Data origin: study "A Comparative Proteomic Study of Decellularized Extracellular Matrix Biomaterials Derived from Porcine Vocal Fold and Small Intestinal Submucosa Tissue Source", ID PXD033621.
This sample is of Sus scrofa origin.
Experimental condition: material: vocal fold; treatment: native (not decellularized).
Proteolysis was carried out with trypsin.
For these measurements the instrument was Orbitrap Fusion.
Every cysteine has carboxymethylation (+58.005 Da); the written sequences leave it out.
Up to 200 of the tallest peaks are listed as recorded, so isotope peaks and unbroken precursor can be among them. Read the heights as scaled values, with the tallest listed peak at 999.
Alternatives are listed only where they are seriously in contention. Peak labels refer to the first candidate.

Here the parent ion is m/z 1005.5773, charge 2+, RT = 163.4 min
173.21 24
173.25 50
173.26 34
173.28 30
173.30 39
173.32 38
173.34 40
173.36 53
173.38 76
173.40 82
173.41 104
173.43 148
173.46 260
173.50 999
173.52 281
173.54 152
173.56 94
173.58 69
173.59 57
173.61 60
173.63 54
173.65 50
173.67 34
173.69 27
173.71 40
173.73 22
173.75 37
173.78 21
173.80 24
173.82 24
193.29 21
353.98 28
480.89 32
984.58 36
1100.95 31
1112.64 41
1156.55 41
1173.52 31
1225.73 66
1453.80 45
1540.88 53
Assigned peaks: 984.58 y(10)+; 1112.64 y(11)+; 1225.73 y(12)+; 1453.80 y(14)+; 1540.88 y(15)+
Sequences that fit:
- GIVSLSDILQALVLTGGEKP, 90%
Mods: none
Elemental formula: C90H156N22O29
Precursor error: -0.4 ppm
Explained intensity: 7%
Cleavages seen: 5 of 19
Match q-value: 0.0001
Precursor neutral mass: 2009.140 Da
Residues the ladder does not order: G1-L5, D7-I8, A11-P20